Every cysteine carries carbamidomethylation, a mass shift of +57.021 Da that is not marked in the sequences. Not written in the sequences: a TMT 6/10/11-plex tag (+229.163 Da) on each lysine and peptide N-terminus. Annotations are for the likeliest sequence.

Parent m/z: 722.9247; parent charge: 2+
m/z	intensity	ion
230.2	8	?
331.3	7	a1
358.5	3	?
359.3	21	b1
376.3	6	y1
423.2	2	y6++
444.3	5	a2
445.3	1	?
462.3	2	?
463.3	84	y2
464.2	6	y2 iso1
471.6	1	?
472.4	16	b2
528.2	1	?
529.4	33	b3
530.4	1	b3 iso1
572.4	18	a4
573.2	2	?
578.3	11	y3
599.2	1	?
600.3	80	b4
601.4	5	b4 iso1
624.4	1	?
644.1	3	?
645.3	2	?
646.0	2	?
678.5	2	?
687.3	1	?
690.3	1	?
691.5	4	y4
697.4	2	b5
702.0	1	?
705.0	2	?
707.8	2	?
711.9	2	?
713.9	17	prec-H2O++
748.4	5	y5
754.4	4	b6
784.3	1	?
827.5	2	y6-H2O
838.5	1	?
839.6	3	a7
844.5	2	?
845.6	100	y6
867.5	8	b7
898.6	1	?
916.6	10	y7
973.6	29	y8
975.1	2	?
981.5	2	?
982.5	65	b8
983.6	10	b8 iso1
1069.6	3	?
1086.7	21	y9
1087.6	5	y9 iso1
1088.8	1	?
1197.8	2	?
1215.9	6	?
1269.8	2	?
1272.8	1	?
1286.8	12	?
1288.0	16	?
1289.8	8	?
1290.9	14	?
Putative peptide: ELGAPGIDSK
Confidence: 99%
Could also be: none found
Modified residues: only the fixed ones
Elemental formula: C58[13C]8H111N13[15N]2O20
Theoretical neutral mass: 1443.8339 Da
Precursor error: +0.7 ppm
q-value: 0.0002
Source protein: Glycogen debranching enzyme (PAPYR_5993, A0ABQ8UKS1)
Protein positions: 191-200
Organism: Paratrimastix pyriformis
Neutral mass: 1443.835 Da

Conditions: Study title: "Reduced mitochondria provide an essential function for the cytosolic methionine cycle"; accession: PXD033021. The specimen is from Paratrimastix pyriformis. Sample conditions: material: cells; tmt channels: differential centrifugation subcellular fractions (LOPIT). The protein sample was treated with trypsin for digestion. Fragmentation was carried out by CID, with Orbitrap Fusion as the instrument. The fragment scans are low resolution (about ±0.5 m/z).